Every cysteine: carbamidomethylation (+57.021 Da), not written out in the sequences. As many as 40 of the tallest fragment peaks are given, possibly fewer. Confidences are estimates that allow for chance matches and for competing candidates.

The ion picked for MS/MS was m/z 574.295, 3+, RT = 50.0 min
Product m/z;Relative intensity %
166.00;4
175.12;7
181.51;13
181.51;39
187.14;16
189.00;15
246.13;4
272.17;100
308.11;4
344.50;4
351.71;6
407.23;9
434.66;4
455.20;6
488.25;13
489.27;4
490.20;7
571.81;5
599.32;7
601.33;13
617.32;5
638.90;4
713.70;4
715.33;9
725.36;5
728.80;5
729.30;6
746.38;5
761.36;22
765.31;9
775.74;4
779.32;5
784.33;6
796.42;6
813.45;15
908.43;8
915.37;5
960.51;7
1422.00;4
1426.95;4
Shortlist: {"TLKLNDQFCITDPR": "strong"}
PTMs: only the fixed ones
Theoretical neutral mass: 1719.8614 Da
Bond coverage: 6 of 13
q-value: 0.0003
Protein's organism: Chlamydomonas reinhardtii
Measured neutral mass: 1719.863 Da
Residues whose order the peaks leave open: T1-Q7, T11-D12
Identified fragments:
y2+: 272.17
y6+: 761.36
a2+: 187.14
b7+: 813.45
y4+: 488.25
y5+: 601.33
b7++: 407.23
y7+: 908.43
b8+: 960.51
int. CITD: 490.20
y1+: 175.12
b7-NH3+: 796.42
b10++: 617.32
b12++: 725.36
int. FC: 308.11

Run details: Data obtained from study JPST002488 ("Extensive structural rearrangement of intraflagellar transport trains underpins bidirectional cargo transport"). Biological source: Chlamydomonas reinhardtii. Recorded for this sample: strain: CC-4422 (dhc1b-3, mt+); genotype: dhc1b-3 temperature-sensitive dynein-2 heavy chain mutant; material: cilia; treatment: 34 °C for 10 hours, in situ DSSO cross-linking; medium: Tris-acetate-phosphate (TAP); extract: DSSO cross-linked peptides, size exclusion chromatography fraction; fraction: SEC B12. Peptides were generated by digestion with trypsin. Spectra from Orbitrap Eclipse.